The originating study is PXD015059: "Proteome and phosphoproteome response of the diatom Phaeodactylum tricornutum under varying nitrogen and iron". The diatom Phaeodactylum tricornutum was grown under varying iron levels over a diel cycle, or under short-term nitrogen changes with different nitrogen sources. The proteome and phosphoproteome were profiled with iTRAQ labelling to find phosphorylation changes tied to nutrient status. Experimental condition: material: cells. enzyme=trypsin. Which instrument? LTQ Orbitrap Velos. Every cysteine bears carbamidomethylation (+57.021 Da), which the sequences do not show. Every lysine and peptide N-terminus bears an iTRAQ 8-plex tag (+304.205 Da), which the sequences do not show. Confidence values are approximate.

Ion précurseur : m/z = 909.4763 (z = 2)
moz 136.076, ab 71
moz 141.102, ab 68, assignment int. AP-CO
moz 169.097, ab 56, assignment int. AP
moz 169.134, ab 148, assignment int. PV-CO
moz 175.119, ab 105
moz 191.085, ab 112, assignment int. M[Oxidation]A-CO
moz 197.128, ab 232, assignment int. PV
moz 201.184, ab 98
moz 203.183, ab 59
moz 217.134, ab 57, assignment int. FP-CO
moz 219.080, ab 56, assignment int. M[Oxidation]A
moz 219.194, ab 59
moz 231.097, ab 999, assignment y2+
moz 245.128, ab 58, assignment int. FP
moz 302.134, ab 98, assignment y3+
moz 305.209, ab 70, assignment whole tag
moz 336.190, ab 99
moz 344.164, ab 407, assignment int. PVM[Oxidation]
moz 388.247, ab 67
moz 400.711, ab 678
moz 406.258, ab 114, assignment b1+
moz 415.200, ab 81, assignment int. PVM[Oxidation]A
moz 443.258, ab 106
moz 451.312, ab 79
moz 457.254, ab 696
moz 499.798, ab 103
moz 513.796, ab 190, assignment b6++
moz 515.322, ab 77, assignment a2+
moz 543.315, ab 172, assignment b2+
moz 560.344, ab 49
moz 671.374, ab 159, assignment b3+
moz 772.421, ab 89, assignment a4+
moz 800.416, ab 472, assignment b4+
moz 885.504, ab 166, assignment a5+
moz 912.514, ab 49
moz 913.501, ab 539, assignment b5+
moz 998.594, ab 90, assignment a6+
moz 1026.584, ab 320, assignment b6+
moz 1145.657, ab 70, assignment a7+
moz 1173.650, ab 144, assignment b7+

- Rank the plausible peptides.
    THQELIFPVM[Oxidation]APD	very likely, 95%